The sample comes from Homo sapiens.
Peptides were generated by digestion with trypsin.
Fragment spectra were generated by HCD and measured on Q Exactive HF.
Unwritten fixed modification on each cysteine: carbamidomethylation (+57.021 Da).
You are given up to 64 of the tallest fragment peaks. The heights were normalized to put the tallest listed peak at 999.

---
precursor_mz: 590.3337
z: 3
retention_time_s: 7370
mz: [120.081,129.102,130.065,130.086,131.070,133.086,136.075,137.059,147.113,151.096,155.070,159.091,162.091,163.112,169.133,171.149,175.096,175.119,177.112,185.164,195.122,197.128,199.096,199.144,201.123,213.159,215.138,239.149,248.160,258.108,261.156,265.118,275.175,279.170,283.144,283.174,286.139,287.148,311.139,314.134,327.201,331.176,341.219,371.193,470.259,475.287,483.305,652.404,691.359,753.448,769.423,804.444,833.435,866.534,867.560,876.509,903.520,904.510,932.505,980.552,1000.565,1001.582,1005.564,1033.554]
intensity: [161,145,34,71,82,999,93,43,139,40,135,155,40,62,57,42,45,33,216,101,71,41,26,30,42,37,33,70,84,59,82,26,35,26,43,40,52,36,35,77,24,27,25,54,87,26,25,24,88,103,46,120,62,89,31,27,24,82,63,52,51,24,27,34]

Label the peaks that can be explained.
129.102 -> y1-H2O+, 130.086 -> y1-NH3+, 147.113 -> y1+, 159.091 -> imm. W, 185.164 -> a2+, 213.159 -> b2+, 261.156 -> y2+, 341.219 -> b3+, 371.193 -> internal IQE, 470.259 -> b4+, 475.287 -> y4+, 691.359 -> y6+, 769.423 -> b6+, 804.444 -> y7+, 903.520 -> y8+, 1000.565 -> y9+

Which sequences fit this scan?
VIQEIWPVLSETLNK
Estimated probability: 99%
Alternative assignments: none

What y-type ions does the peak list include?
y1, y2, y4, y6, y7, y8 and y9.